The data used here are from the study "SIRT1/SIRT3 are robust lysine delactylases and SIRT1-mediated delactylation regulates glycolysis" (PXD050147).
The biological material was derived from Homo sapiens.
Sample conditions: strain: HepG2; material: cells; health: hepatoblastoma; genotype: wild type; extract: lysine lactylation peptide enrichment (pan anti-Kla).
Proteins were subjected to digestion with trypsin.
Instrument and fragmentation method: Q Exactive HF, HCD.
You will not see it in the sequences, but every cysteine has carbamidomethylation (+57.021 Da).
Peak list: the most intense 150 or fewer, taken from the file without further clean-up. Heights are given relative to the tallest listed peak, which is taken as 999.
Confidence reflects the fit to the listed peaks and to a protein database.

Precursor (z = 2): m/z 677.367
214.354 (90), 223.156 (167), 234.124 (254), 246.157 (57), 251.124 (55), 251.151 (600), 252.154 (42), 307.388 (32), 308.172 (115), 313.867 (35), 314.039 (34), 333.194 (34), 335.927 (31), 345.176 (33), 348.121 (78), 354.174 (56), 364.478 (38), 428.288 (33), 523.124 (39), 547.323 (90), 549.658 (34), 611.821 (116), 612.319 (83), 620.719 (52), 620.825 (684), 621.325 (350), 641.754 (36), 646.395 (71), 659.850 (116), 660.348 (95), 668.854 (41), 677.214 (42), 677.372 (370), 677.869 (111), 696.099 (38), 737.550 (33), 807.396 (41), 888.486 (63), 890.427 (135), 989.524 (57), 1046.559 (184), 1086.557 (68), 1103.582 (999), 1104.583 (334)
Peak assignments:
y2 +AR 246.157
y4 +TK(lac) 547.323
y5 +V 646.395
y7 +NQ 888.486
y8 +T 989.524
y9 +G 1046.559
y10 +G 1103.582
y11(2+) +H 620.825
b2 +IH 251.151
b3 +G 308.172
y10-NH3 1086.557
y11-H2O(2+) 611.821
a2 223.156
parent-NH3(2+) 668.854
b2 iso1 252.154
y11-H2O(2+) iso1 612.319
y11(2+) iso1 621.325
y10 iso1 1104.583
Proposed peptide: IHGGTNQVTK(lac)AR (confidence 85%) or something else (confidence 15%)
PTMs: lactylation on K10
Elemental formula: C56H96N20O19
Theoretical neutral mass: 1352.7161 Da
Matched intensity: 68%
From protein: Transcriptional-regulating factor 1 (TRERF1, Q96PN7)
Location: 1036-1047
Species: Homo sapiens